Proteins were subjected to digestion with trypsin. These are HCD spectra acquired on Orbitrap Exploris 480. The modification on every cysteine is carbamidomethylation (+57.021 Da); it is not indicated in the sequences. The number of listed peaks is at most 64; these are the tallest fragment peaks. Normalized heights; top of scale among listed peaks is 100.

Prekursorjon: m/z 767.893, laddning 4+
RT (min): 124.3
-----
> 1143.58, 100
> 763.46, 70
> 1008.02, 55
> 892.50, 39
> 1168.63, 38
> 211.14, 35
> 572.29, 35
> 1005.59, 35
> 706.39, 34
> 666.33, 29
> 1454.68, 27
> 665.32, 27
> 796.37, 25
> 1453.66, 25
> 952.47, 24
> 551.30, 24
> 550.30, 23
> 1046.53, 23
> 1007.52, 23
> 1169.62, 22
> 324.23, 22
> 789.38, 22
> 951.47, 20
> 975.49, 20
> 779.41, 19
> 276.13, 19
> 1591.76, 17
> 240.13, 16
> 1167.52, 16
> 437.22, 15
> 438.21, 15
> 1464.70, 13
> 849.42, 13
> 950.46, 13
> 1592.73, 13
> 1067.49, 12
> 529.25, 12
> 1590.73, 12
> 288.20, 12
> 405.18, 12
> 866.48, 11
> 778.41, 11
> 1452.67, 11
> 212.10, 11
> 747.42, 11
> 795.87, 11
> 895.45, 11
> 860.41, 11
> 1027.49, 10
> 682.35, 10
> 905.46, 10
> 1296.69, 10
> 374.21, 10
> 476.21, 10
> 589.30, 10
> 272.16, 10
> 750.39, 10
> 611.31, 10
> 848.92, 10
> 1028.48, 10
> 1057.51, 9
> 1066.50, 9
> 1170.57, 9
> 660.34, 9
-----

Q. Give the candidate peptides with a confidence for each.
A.
1. FQEALAEAQSLALGNDNQYIEPQHLLR: almost certain, 99%

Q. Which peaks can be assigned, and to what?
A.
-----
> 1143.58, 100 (?)
> 763.46, 70 (y6)
> 1008.02, 55 (?)
> 892.50, 39 (y7)
> 1168.63, 38 (y9)
> 211.14, 35 (?)
> 572.29, 35 (?)
> 1005.59, 35 (y8)
> 706.39, 34 (?)
> 666.33, 29 (?)
> 1454.68, 27 (?)
> 665.32, 27 (?)
> 796.37, 25 (?)
> 1453.66, 25 (?)
> 952.47, 24 (?)
> 551.30, 24 (?)
> 550.30, 23 (?)
> 1046.53, 23 (?)
> 1007.52, 23 (?)
> 1169.62, 22 (?)
> 324.23, 22 (?)
> 789.38, 22 (b7)
> 951.47, 20 (?)
> 975.49, 20 (?)
> 779.41, 19 (?)
> 276.13, 19 (b2)
> 1591.76, 17 (?)
> 240.13, 16 (?)
> 1167.52, 16 (?)
> 437.22, 15 (?)
> 438.21, 15 (?)
> 1464.70, 13 (?)
> 849.42, 13 (y14^2+i)
> 950.46, 13 (?)
> 1592.73, 13 (?)
> 1067.49, 12 (?)
> 529.25, 12 (?)
> 1590.73, 12 (?)
> 288.20, 12 (y2)
> 405.18, 12 (b3)
> 866.48, 11 (?)
> 778.41, 11 (?)
> 1452.67, 11 (?)
> 212.10, 11 (?)
> 747.42, 11 (?)
> 795.87, 11 (?)
> 895.45, 11 (?)
> 860.41, 11 (b8)
> 1027.49, 10 (?)
> 682.35, 10 (?)
> 905.46, 10 (y15^2)
> 1296.69, 10 (y10)
> 374.21, 10 (?)
> 476.21, 10 (b4)
> 589.30, 10 (b5)
> 272.16, 10 (int. SLA)
> 750.39, 10 (?)
> 611.31, 10 (?)
> 848.92, 10 (y14^2)
> 1028.48, 10 (?)
> 1057.51, 9 (b10-18)
> 1066.50, 9 (?)
> 1170.57, 9 (b11-18)
> 660.34, 9 (b6)
-----

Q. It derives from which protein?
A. Chaperone protein ClpB (clpB, Q1LLY8), residues 10 to 36.

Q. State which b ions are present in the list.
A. b2, b3, b4, b5, b6, b7 and b8.

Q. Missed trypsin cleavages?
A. It has none.

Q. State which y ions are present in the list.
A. y2, y6, y7, y8, y9, y10, y14 and y15.